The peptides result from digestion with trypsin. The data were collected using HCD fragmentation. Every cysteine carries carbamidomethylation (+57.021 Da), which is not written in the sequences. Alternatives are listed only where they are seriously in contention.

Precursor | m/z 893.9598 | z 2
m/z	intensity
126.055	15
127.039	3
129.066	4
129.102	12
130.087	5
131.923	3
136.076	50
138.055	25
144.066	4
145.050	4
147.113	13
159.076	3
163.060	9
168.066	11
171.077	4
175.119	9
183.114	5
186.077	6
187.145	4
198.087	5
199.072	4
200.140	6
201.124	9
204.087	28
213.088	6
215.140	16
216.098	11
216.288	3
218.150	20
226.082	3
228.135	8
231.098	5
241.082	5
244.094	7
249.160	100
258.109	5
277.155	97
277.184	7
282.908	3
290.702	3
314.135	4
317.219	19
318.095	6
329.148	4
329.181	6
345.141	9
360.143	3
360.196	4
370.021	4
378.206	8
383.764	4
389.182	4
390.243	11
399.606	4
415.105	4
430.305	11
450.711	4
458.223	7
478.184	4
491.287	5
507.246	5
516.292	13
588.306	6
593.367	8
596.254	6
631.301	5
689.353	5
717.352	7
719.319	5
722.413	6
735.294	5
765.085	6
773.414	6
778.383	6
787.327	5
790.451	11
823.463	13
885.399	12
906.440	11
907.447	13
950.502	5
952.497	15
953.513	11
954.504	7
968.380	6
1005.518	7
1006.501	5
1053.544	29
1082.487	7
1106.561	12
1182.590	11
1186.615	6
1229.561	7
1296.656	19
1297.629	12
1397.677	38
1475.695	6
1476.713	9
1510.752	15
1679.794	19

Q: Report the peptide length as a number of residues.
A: Residue count: 15.

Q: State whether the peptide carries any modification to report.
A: No.

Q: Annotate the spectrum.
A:
147.113 → y1
218.150 → y2
317.219 → y3
430.305 → y4
593.367 → y5
722.413 → y6
823.463 → y7
952.497 → y8
1053.544 → y9
1182.590 → y10
1296.656 → y11
1397.677 → y12
1510.752 → y13
277.155 → b2
390.243 → b3
491.287 → b4
129.102 → y1-H2O
130.087 → y1-NH3
200.140 → y2-H2O
201.124 → y2-NH3
588.306 → b5-NH3
717.352 → b6-NH3
249.160 → a2
187.145 → int. IT-CO
198.087 → int. TN-H2O
213.088 → int. ET-H2O
215.140 → int. IT
216.098 → int. TN
226.082 → int. NE-H2O
231.098 → int. ET
244.094 → int. NE
329.181 → int. ITN
345.141 → int. TNE
360.143 → int. ETE
378.206 → int. YIT
458.223 → int. ITNE
507.246 → int. TEYI
136.076 → immonium Y

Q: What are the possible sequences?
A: LYITNETETEYIVAK, probability 0.99
Further peaks fit a co-eluting peptide: FDSDDVTVQFDGVNAR (2+), giving y1 175.119, y5 516.292, y7 778.383, y8 906.440, y9 1005.518, y10 1106.561